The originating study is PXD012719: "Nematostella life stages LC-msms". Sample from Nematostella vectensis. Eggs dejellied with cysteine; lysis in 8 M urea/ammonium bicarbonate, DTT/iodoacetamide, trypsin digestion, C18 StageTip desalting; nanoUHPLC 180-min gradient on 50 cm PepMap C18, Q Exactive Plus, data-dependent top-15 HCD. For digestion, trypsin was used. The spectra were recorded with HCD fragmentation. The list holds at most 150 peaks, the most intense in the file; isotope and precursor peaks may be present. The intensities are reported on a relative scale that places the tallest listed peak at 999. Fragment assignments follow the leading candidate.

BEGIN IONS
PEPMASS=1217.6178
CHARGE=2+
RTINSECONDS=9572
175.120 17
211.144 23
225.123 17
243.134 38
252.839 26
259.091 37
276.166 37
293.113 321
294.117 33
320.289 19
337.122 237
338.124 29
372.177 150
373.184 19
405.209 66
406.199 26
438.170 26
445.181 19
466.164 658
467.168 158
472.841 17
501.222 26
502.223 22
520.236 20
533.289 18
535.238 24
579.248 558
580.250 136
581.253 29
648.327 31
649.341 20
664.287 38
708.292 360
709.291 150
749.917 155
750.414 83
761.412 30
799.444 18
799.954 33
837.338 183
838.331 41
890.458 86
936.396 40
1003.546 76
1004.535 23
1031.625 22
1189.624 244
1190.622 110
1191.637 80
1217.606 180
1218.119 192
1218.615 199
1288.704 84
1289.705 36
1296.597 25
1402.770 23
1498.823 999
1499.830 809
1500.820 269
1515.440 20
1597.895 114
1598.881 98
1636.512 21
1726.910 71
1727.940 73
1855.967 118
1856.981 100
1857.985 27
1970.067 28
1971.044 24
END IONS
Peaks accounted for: y1 175.120, int. PL 211.144, int. EI-H2O 225.123, int. EI 243.134, int. EE 259.091, y2 276.166, int. YE 293.113, int. YE iso1 294.117, b2 337.122, b2 iso1 338.124, int. EIE 372.177, int. EIE iso1 373.184, y3 405.209, int. YEI 406.199, a3 438.170, b3 466.164, b3 iso1 467.168, int. EIEE 501.222, y4-H2O 502.223, y4 520.236, int. YEIE 535.238, b4 579.248, b4 iso1 580.250, b4 iso2 581.253, y5 648.327, b5 708.292, b5 iso1 709.291, y12++ 749.917, y12++ iso1 750.414, y6 761.412, y13++ 799.444, b6 837.338, y7 890.458, b7 936.396, y8 1003.546, y9 1189.624, y9 iso1 1190.622, prec++ 1217.606, y10 1288.704, y10 iso1 1289.705, y12 1498.823, y12 iso1 1499.830, y12 iso2 1500.820, y13 1597.895, y15 1855.967, y15 iso1 1856.981, y15 iso2 1857.985
Candidates, best first:
1. [Acetyl]-MYEIEEVPLVWIELKDETR (almost certain)
PTMs: acetylation on the N-terminus; Formula: C111H172N24O35S; Calculated monoisotopic mass: 2433.2138 Da; Error: +3.0 ppm; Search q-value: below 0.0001; Measured neutral mass: 2433.221 Da; Stretches of unproven order: M1-Y2, P8-L9